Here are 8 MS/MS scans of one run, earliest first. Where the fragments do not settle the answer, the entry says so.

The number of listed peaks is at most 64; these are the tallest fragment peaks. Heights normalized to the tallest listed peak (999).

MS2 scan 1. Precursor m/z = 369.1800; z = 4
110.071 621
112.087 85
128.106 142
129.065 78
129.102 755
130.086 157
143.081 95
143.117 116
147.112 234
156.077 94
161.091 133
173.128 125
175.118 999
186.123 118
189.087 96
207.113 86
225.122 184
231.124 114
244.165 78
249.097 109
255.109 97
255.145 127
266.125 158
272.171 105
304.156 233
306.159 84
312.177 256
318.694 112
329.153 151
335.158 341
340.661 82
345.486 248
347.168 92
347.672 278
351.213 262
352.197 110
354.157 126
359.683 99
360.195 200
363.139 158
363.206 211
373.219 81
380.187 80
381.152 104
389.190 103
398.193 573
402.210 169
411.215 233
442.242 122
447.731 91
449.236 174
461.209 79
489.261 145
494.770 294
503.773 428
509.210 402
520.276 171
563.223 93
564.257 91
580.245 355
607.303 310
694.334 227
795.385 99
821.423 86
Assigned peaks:
175.118	y1 +R
312.177	y2 +H
449.236	y3 +H
225.122	y3++
520.276	y4 +A
607.303	y5 +S
304.156	y5++
694.334	y6 +S
347.672	y6++
795.385	y7 +T
398.193	y7++
447.731	y8++ +V
266.125	b2 +HQ
381.152	b3 +D
509.210	b4 +Q
255.109	b4++
580.245	b5 +A
389.190	y7-H2O++
249.097	b2-NH3
363.139	b3-H2O
563.223	b5-NH3
161.091	int. TS-CO
189.087	int. TS
110.071	immonium H
112.087	immonium R-NH3
Assignment: HQDQAVTSSAHHR
Certainty: very likely
Bond coverage: 11 of 12
Species: Homo sapiens

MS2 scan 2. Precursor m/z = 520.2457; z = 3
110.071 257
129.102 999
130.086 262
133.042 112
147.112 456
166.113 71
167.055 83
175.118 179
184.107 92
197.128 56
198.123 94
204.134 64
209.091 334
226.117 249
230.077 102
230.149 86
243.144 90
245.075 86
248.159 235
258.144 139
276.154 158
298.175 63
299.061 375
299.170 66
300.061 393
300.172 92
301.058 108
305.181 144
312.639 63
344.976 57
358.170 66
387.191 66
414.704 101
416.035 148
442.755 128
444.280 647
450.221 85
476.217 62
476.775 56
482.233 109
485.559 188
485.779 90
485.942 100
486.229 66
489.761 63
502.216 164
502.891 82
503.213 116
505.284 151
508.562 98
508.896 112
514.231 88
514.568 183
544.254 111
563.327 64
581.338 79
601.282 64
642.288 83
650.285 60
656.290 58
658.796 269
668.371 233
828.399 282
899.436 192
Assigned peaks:
147.112	y1 +K
248.159	y2 +T
444.280	y4 +PV
581.338	y5 +H
668.371	y6 +S
828.399	y7 +C[+57.0215]
414.704	y7++
899.436	y8 +A
450.221	y8++
601.282	y11++ +NST
658.796	y12++ +D
482.233	y13+++ +K
243.144	b2 +NK
358.170	b3 +D
656.290	b12++
129.102	y1-H2O
130.086	y1-NH3
230.149	y2-H2O
563.327	y5-H2O
650.285	y12-NH3++
226.117	b2-NH3
514.568	precursor-NH3+++
197.128	int. PV
230.077	int. DN
298.175	int. PVT
110.071	immonium H
133.042	immonium C(cam)
Assignment: NKDNSTAC[+57.0215]SHPVTK
Certainty: near certain
Bond coverage: 10 of 13
Species: Homo sapiens

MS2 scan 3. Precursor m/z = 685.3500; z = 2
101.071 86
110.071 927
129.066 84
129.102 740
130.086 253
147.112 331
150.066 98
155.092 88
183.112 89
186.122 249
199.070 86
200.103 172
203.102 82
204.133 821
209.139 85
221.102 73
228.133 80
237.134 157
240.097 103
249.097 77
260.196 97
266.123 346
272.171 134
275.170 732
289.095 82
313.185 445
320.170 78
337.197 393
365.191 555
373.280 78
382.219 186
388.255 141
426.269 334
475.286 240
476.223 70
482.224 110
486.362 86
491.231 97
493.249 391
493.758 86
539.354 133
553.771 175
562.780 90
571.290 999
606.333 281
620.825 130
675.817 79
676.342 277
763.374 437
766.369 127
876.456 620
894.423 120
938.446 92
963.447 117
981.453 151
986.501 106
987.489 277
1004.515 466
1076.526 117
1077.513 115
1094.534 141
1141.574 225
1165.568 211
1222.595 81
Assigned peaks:
147.112	y1 +K
204.133	y2 +G
275.170	y3 +A
388.255	y4 +L
475.286	y5 +S
763.374	y7 +C[+57.0215]Q
876.456	y8 +L
1004.515	y9 +Q
1141.574	y10 +H
571.290	y10++
620.825	y11++ +V
129.066	b2 +GA
228.133	b3 +V
365.191	b4 +H
493.249	b5 +Q
606.333	b6 +L
766.369	b7 +C[+57.0215]
894.423	b8 +Q
981.453	b9 +S
491.231	b9++
1094.534	b10 +L
1165.568	b11 +A
1222.595	b12 +G
129.102	y1-H2O
130.086	y1-NH3
186.122	y2-H2O
986.501	y9-H2O
987.489	y9-NH3
493.758	y9-H2O++
562.780	y10-NH3++
476.223	b5-NH3
963.447	b9-H2O
482.224	b9-H2O++
1076.526	b10-H2O
1077.513	b10-NH3
101.071	a2
337.197	a4
676.342	precursor-NH3++
209.139	int. VH-CO
237.134	int. VH
266.123	int. HQ
289.095	int. C[+57.0215]Q
110.071	immonium H
Assignment: GAVHQLC[+57.0215]QSLAGK selected as M+1
Certainty: very likely
Bond coverage: 11 of 12
Species: Homo sapiens

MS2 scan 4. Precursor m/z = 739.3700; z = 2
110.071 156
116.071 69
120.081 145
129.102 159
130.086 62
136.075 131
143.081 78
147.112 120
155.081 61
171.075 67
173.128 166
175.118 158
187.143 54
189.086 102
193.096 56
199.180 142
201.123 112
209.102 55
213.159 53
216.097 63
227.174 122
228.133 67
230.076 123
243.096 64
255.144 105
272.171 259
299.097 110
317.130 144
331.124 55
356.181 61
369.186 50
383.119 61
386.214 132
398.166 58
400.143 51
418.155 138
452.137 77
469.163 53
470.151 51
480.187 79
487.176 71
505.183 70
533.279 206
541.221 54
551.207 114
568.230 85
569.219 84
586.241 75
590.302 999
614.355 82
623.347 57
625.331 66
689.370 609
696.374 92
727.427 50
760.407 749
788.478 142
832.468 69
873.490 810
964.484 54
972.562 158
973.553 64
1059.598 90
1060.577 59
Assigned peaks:
175.118	y1 +R
272.171	y2 +P
386.214	y3 +N
533.279	y4 +F
590.302	y5 +G
689.370	y6 +V
760.407	y7 +A
873.490	y8 +L
972.562	y9 +V
1059.598	y10 +S
189.086	b2 +ST
418.155	b4 +ND
505.183	b5 +S
255.144	y2-NH3
369.186	y3-NH3
171.075	b2-H2O
400.143	b4-H2O
487.176	b5-H2O
586.241	b6-H2O
213.159	int. VL
216.097	int. TN
228.133	int. AVG
230.076	int. ND
331.124	int. TND
120.081	immonium F
Assignment: STNDSVLAVGFNPR selected as M+1
Certainty: very likely
Bond coverage: 11 of 13
Species: Homo sapiens

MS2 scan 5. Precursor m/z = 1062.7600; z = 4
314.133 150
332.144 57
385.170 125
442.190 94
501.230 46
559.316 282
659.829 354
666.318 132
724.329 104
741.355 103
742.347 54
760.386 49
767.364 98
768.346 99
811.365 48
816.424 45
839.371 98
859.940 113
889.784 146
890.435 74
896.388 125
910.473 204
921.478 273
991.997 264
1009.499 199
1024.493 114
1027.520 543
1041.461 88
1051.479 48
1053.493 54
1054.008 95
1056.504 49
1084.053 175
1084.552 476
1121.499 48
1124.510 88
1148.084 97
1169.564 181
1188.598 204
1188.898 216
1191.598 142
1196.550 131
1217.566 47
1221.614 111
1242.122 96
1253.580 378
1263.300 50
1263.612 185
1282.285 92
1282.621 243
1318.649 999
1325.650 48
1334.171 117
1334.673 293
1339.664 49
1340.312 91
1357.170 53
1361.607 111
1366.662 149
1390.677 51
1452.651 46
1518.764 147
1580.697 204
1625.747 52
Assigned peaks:
559.316	y5
921.478	y9
1084.552	y10 +Y
1221.614	y11 +H
1318.649	y12 +P
659.829	y12++
1518.764	y14 +SL
816.424	y15++ +L
859.940	y16++ +S
910.473	y17++ +T
991.997	y18++ +Y
1027.520	y19++ +A
1084.053	y20++ +I
1148.084	y21++ +Q
1191.598	y22++ +S
1242.122	y23++ +T
1334.171	y25++ +PS
889.784	y25+++
1263.300	y35+++
1282.285	y36+++ +G
1339.664	y38+++ +TA
332.144	b3 +TET
742.347	b8
1452.651	b14
1580.697	b15 +Q
839.371	b16++ +P
760.386	y7-NH3
1325.650	y25-NH3++
314.133	b3-H2O
385.170	b4-H2O
442.190	b5-H2O
724.329	b8-H2O
1124.510	b22-NH3++
501.230	int. PSTSQ
1282.621	y36+++ isotope
1334.673	y25++ isotope
Assignment: TETAGPQGPPHYTDQPSTSQIAYTSLSLPHYGSAFPSISR selected as M+1
Certainty: very likely
Bond coverage: 23 of 39
Species: Homo sapiens

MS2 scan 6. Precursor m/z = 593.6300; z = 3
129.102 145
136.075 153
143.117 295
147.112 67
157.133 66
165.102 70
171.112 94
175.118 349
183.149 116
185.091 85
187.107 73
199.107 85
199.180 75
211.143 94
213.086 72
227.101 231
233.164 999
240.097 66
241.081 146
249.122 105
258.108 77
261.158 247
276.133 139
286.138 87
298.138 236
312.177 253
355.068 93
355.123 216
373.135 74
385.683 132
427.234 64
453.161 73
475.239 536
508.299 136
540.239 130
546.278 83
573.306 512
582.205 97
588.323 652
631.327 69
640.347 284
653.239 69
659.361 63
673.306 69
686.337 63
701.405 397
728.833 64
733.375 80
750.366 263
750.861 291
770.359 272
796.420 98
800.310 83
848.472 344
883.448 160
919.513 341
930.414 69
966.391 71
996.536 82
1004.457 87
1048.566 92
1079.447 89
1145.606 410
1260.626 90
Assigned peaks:
175.118	y1 +R
312.177	y2 +H
475.239	y3 +Y
588.323	y4 +L
701.405	y5 +L
848.472	y6 +F
919.513	y7 +A
1145.606	y9 +PE
573.306	y9++
1260.626	y10 +D
261.158	b2 +LF
930.414	b8
686.337	y11-H2O++
750.366	y12-H2O++
750.861	y12-NH3++
233.164	a2
185.091	int. DP-CO
199.107	int. PE-CO
213.086	int. DP
227.101	int. PE
240.097	int. QE-H2O
258.108	int. QE
276.133	int. FQ
298.138	int. PEA
355.123	int. QED-H2O
373.135	int. QED
136.075	immonium Y
Assignment: LFQEDPEAFLLYHR selected as M+1
Certainty: likely
Alternative assignments: LFQ[+0.9840]EDPEAFLLYHR, long shot
Species: Homo sapiens

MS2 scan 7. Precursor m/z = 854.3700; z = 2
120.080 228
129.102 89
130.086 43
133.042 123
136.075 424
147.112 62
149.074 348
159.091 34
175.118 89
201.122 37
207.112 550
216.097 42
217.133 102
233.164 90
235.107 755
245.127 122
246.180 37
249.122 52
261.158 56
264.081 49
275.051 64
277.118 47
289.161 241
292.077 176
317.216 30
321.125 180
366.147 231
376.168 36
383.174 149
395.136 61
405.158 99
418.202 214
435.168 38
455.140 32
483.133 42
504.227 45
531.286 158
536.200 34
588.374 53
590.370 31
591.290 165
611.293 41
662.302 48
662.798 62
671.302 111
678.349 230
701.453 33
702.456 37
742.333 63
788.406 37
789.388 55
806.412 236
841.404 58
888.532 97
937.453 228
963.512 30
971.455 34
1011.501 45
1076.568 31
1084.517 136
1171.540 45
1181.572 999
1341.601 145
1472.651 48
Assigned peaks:
175.118	y1 +R
289.161	y3 +GG
418.202	y4 +E
531.286	y5 +I
678.349	y6 +F
806.412	y7 +Q
937.453	y8 +M
1084.517	y9 +F
1181.572	y10 +P
591.290	y10++
1341.601	y11 +C[+57.0215]
671.302	y11++
1472.651	y12 +M
235.107	b2 +AY
366.147	b3 +M
788.406	y7-H2O
789.388	y7-NH3
662.302	y11-H2O++
662.798	y11-NH3++
207.112	a2
217.133	int. PF-CO
233.164	int. FI-CO
245.127	int. PF
261.158	int. FI
264.081	int. MC[+57.0215]-CO
292.077	int. MC[+57.0215]
376.168	int. PFM
405.158	int. C[+57.0215]PF
455.140	int. YMC[+57.0215]
504.227	int. PFMQ
536.200	int. MC[+57.0215]PF
120.080	immonium F
133.042	immonium C(cam)
136.075	immonium Y
Assignment: AYMC[+57.0215]PFMQFIEGGR selected as M+1
Certainty: very likely
Bond coverage: 11 of 13

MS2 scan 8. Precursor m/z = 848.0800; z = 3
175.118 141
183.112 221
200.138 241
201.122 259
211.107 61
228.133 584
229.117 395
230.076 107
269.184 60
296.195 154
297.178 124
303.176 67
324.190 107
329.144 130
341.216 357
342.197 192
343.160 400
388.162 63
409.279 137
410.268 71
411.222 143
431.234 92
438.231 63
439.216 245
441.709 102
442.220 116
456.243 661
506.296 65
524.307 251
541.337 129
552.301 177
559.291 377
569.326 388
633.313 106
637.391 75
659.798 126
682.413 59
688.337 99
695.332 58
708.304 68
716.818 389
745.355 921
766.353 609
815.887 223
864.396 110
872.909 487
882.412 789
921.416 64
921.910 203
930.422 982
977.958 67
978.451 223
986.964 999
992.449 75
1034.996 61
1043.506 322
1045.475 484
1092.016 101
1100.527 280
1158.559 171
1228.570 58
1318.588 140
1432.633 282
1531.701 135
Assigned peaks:
175.118	y1 +R
303.176	y2 +Q
431.234	y3 +Q
559.291	y5 +GA
688.337	y6 +E
745.355	y7 +G
882.412	y8 +H
441.709	y8++
1045.475	y9 +Y
1158.559	y10 +L
1318.588	y11 +C[+57.0215]
659.798	y11++
1432.633	y12 +N
716.818	y12++
1531.701	y13 +V
766.353	y13++
815.887	y14++ +V
872.909	y15++ +N
930.422	y16++ +D
986.964	y17++ +L
1043.506	y18++ +L
1100.527	y19++ +N
229.117	b2 +LD
342.197	b3 +I
456.243	b4 +N
569.326	b5 +L
682.413	b6 +L
864.396	y8-H2O
708.304	y12-NH3++
921.416	y16-H2O++
921.910	y16-NH3++
977.958	y17-H2O++
978.451	y17-NH3++
1034.996	y18-NH3++
1092.016	y19-NH3++
211.107	b2-H2O
324.190	b3-H2O
438.231	b4-H2O
439.216	b4-NH3
552.301	b5-NH3
201.122	a2
200.138	int. IN-CO
228.133	int. IN
230.076	int. DN
329.144	int. DNV
341.216	int. INL
343.160	int. DIN
388.162	int. NC[+57.0215]L
Assignment: LDINLLDNVVNC[+57.0215]LYHGEGAQQR selected as M+1
Certainty: very likely
Bond coverage: 19 of 21
Species: Homo sapiens

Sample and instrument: Species sampled: Homo sapiens. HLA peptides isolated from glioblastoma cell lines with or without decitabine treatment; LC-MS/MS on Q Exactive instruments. Acquired with HCD fragmentation.